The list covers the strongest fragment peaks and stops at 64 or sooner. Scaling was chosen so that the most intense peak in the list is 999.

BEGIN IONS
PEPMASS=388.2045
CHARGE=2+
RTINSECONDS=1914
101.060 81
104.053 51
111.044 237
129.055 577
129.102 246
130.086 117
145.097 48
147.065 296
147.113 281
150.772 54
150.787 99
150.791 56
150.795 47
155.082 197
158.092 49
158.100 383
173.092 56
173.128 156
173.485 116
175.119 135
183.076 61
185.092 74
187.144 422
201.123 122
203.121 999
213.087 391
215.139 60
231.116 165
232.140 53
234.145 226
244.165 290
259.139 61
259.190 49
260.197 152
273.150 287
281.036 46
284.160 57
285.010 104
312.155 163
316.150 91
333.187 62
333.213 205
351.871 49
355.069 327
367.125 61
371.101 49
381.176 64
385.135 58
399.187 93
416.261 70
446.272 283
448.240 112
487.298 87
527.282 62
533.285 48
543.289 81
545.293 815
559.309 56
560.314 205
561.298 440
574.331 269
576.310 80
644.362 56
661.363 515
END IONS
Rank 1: MVPDVSK (99%)
Formula: C33H58N8O11S | Calculated monoisotopic mass: 774.3946 Da | Mass error: -0.2 ppm | Cleavages seen: 6 of 6 | Protein: spermidine synthase (CHLRE_12g558450v5, A8JGX0) | Observed mass: 774.394 Da
Peak identities: 203.12 a2; 545.29 y5; 273.15 y5^2; 147.11 y1; 129.10 y1-18; 234.15 y2; 333.21 y3; 231.12 b2; 312.16 internal-VPD; 130.09 y1-17; 448.24 y4; 399.19 internal-PDVS; 527.28 y5-18; 644.36 y6; 104.05 imm. M

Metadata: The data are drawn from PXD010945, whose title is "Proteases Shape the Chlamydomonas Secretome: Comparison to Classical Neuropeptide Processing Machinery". Taxon: Chlamydomonas reinhardtii. Sample details: material: soluble secretome of mating gametes; extract: SDS-PAGE gel slice, tryptic digest. The proteins were cleaved with trypsin. MS used: Orbitrap Fusion.